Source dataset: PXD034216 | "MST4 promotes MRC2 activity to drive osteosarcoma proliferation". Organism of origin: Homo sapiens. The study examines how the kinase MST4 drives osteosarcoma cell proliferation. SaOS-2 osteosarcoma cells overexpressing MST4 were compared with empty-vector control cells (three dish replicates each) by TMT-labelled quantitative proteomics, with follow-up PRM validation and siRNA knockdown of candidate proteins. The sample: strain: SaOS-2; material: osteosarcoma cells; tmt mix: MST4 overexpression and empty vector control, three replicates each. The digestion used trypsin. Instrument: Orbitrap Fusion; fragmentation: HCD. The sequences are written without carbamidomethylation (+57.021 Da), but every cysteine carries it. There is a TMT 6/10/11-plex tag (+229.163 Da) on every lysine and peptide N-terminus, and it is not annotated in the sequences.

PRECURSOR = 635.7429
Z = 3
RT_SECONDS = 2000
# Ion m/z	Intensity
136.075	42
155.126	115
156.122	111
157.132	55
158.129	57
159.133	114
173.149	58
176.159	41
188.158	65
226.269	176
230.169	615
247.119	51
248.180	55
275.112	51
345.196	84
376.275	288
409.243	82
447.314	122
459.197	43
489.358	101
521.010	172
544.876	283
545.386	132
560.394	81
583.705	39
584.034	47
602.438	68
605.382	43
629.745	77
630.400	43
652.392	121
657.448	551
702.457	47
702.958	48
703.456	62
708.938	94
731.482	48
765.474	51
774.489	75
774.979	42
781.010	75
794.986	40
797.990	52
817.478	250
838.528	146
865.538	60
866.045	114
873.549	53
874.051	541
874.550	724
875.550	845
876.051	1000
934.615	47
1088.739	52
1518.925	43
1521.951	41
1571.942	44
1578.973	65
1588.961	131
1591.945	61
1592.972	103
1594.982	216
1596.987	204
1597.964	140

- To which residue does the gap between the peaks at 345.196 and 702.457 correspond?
  Delta = 357.261; match: lysine (K) with a TMT 6/10/11-plex tag (residue mass 357.258).

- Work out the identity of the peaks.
  376.275  y1
489.358  y2
602.438  y3
731.482  y4
1088.739  y5
544.876  y5++
781.010  y7++
521.010  y7+++
345.196  b1
702.457  b2
817.478  b3
409.243  b3++
652.392  b5++
708.938  b6++
765.474  b7++
629.745  parent-H2O+++
230.169  tag ion

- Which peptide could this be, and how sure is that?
    DKDKELLK (99%)